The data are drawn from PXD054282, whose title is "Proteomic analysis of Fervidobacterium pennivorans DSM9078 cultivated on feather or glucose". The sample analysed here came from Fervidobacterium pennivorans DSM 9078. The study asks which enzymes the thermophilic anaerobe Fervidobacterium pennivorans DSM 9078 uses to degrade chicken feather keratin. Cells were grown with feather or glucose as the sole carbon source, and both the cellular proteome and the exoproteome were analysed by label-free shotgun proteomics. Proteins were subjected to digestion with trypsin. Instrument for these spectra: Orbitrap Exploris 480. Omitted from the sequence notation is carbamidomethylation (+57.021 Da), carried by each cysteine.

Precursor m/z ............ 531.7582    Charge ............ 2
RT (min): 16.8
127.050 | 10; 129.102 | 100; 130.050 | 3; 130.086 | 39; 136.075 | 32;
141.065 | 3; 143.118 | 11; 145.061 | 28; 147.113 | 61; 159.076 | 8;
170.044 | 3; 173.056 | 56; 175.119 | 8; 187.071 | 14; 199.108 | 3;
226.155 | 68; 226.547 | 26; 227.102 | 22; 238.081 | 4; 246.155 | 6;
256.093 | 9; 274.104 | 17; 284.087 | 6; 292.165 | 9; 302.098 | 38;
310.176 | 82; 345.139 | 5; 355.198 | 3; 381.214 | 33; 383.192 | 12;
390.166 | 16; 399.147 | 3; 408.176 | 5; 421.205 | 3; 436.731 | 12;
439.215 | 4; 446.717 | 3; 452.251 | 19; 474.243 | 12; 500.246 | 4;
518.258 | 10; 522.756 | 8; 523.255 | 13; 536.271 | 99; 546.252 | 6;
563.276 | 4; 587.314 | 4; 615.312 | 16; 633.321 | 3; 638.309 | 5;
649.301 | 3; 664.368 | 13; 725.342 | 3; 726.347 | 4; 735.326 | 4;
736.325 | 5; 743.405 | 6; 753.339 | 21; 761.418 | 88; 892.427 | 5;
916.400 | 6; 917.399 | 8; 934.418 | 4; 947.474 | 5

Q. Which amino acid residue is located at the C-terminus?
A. Lysine (K)

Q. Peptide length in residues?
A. The peptide is 9 residues long.

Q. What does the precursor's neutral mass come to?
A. 1061.502 Da [(m/z − 1.00728) × 2].

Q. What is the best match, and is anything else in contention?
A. N(+0.98)GEPKPEYK
Posterior probability: 99%
Could also be: none

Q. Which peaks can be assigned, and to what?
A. y1-H2O = 129.102 | y1-NH3 = 130.086 | imm Y = 136.075 | a2 = 145.061 | y1 = 147.113 | internal GE-CO = 159.076 | b2 = 173.056 | internal GE = 187.071 | internal EP-CO = 199.108 | internal PK = 226.155 | internal EP = 227.102 | a3 = 274.104 | b3-H2O = 284.087 | y2-H2O = 292.165 | b3 = 302.098 | y2 = 310.176 | internal EPK = 355.198 | y6++ = 381.214 | internal PEY = 390.166 | b4 = 399.147 | y3-H2O = 421.205 | y7-H2O++ = 436.731 | y3 = 439.215 | internal EPKP = 452.251 | y8++ = 474.243 | y4-H2O = 518.258 | p-H2O++ = 522.756 | y4 = 536.271 | internal PKPEY = 615.312 | y5 = 664.368 | a7 = 725.342 | b7-H2O = 735.326 | y6-H2O = 743.405 | b7 = 753.339 | y6 = 761.418 | b8 = 916.400 | y8 = 947.474

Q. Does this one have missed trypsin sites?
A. No.

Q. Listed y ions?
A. y1, y2, y3, y4, y5, y6 and y8.